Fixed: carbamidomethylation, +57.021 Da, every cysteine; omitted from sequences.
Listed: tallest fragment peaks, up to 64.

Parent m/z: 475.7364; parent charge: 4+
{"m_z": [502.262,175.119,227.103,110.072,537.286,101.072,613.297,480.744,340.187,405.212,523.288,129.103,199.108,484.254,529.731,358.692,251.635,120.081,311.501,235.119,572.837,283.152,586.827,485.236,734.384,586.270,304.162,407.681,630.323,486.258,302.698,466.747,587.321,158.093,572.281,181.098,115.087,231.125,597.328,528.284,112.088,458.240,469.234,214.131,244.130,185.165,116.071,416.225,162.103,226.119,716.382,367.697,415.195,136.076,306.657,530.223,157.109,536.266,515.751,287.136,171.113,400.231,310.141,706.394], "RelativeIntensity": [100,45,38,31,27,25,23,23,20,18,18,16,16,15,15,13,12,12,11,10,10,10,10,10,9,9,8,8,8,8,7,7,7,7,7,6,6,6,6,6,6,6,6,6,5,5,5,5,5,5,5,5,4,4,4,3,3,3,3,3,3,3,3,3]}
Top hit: RGS[Phospho]WKHPELVQPTER 0.99
Modifications: phosphorylation on S3
Molecular formula: C80H127N26O26P
Theoretical neutral mass: 1898.9152 Da
Species: Neurospora crassa
Neutral mass: 1898.916 Da
Residues the ladder does not order: R1-G2, S3-P7
Marked peaks:
502.262  y4+
175.119  y1+
227.103  int PE
110.072  imm(H)
537.286  b9-H3PO4++
101.072  imm(Q)
613.297  y5-NH3+
480.744  b8-H3PO4++
340.187  int PEL
405.212  y3+
199.108  int PT
484.254  y4-H2O+
529.731  b8++
251.635  y4++
235.119  b4-H3PO4++
283.152  b3-H3PO4+
586.827  b10-H3PO4++
485.236  y4-NH3+
734.384  b6-H3PO4+
586.270  b9++
304.162  y2+
407.681  b6-H2O++
630.323  y5+
486.258  y8++
158.093  y1-NH3+
181.098  int PT-H2O
597.328  b5-H3PO4+
112.088  imm(R-NH3)
469.234  b4-H3PO4+
214.131  b2+
416.225  b7-H3PO4++
226.119  int QP
367.697  b6-H3PO4++
306.657  y5-H2O++
157.109  y1-H2O+
287.136  y2-NH3+
171.113  int PT-CO

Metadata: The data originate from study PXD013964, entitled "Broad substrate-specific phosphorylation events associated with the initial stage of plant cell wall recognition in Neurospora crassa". The material is from Neurospora crassa. Conditions of this sample: strain: FGSC 2489; genotype: wild type; medium: Vogel's salts, pre-grown on 2% sucrose; treatment: D-xylose; dose: 2 mM; time: 2 minute; extract: IMAC phosphopeptide enrichment. Peptides were produced with trypsin as the protease. The peptides were measured on Q Exactive.